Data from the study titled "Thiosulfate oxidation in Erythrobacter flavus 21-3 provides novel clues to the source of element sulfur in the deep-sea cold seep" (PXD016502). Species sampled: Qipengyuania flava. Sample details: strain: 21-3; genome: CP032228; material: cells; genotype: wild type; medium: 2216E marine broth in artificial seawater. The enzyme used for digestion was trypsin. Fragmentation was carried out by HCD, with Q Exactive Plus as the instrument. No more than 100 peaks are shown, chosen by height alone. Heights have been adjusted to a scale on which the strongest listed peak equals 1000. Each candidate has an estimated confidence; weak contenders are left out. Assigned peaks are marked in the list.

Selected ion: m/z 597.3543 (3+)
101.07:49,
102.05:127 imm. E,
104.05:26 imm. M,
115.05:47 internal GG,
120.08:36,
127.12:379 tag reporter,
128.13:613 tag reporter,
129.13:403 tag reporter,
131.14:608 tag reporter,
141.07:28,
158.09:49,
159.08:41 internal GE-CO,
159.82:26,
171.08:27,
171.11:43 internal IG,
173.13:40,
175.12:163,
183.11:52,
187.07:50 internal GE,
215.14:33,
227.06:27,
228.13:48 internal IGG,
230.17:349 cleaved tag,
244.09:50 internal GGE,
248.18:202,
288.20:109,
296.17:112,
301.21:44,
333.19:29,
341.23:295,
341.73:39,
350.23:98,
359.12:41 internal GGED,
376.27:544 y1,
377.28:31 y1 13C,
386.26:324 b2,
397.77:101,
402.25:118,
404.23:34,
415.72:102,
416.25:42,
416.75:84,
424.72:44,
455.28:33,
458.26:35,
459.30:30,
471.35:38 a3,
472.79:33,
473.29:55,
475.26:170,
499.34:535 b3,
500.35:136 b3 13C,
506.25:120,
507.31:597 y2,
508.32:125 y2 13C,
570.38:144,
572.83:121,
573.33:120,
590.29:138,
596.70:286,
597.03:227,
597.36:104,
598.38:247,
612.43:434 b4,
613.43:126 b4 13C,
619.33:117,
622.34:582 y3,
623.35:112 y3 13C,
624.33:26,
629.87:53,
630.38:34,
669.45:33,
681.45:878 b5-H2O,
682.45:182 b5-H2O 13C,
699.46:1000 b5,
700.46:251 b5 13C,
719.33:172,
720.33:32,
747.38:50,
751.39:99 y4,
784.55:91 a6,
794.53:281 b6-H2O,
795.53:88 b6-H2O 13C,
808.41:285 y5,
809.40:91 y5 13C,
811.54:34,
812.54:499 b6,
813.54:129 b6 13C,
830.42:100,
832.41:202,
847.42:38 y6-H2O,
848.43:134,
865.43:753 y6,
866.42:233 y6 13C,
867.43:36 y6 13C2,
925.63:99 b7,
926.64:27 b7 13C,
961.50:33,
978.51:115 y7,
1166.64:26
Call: (tmt)-GVIISIIGGEDMK(tmt) [secure, 99%]
Modifications: a TMT 6/10/11-plex tag on the N-terminus and a TMT 6/10/11-plex tag on K13 | Formula: C74[13C]8H142N16[15N]2O23S | Bonds covered: 11 of 12 | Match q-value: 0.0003 | Organism: Qipengyuania flava | Order not shown by the fragments: G1-V2
Likely interfering peptide: (tmt)-M(ox)EIQTLLEDAASAR, charge 3, m/z 598.31; its peaks: 175.12: y1 | 333.19: y3 | 404.23: y4 | 475.26: y5 | 506.25: b2 | 590.29: y6 | 619.33: b3 | 719.33: y7